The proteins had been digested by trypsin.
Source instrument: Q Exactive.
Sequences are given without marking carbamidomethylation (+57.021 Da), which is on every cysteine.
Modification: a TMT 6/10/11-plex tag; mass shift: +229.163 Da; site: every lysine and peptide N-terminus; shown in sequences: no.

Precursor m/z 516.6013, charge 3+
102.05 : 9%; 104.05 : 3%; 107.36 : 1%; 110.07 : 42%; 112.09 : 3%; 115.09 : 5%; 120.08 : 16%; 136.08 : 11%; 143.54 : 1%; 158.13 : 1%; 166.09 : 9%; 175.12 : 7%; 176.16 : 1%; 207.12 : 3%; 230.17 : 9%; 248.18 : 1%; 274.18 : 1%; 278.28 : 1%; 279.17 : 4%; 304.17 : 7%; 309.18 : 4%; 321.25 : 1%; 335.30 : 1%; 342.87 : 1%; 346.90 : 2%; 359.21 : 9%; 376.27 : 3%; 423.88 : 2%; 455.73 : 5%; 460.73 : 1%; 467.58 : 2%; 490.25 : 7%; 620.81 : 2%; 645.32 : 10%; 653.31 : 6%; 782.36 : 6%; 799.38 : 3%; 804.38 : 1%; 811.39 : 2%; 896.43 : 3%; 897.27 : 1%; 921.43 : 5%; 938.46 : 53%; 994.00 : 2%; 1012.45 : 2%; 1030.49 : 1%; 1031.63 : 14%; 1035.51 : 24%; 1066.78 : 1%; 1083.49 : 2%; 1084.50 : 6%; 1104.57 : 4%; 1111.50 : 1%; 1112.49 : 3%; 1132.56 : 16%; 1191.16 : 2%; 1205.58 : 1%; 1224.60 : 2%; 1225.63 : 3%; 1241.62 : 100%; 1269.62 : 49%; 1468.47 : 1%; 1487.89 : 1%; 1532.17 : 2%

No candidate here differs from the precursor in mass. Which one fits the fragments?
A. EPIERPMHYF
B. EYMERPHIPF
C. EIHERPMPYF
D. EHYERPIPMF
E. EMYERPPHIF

EMYERPPHIF, candidate E. b and y ions matched: 2 for A, 6 for B, 2 for C, 2 for D and 10 for E.

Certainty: 99%
Explained peaks:
102.05	E immonium
104.05	M immonium
110.07	H immonium
112.09	R-17 immonium
120.08	F immonium
136.08	Y immonium
166.09	y1
230.17	intact tag
279.17	y2
359.21	b1
460.73	b5-18^2+
490.25	b2
653.31	b3
782.36	b4
921.43	b5-17
938.46	b5
1035.51	b6
1104.57	a7
1132.56	b7
1241.62	a8
1269.62	b8